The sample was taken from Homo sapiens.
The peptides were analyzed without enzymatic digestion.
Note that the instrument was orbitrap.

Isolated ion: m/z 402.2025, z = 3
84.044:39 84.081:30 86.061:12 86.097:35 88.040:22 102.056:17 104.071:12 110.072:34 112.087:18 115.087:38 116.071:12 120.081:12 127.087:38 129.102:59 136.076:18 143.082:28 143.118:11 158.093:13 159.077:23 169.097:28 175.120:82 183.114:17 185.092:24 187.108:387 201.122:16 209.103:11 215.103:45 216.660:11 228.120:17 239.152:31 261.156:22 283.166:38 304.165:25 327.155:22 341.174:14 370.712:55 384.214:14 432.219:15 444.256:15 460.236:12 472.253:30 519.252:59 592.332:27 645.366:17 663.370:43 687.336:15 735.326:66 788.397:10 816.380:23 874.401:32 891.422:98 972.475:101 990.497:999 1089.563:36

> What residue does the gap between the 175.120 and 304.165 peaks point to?
Observed difference: 129.045. Matching residue: glutamate (E). Residue mass: 129.043.

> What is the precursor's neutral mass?
Neutral mass: 1203.586 Da; formula: (m/z − 1.00728) × 3.

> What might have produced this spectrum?
1. DVVRSESQER - 99%

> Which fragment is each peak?
* 175.12 = y1
* 304.17 = y2
* 432.22 = y3
* 519.25 = y4
* 735.33 = y6
* 891.42 = y7
* 990.50 = y8
* 1089.56 = y9
* 215.10 = b2
* 158.09 = y1-NH3
* 874.40 = y7-NH3
* 88.04 = a1
* 187.11 = a2
* 472.25 = internal VRSE
* 84.04 = immonium E-H2O
* 102.06 = immonium E
* 112.09 = immonium R-NH3

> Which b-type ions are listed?
b2.

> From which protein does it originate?
La-related protein 1B (LARP1B, Q659C4), residues 84 to 93.

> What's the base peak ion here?
At m/z 990.497: y8, corresponding to the last 8 residues (VRSESQER), charge 1+.

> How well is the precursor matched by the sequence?
Compared with the calculated m/z (402.2021), the error amounts to +1.1 ppm.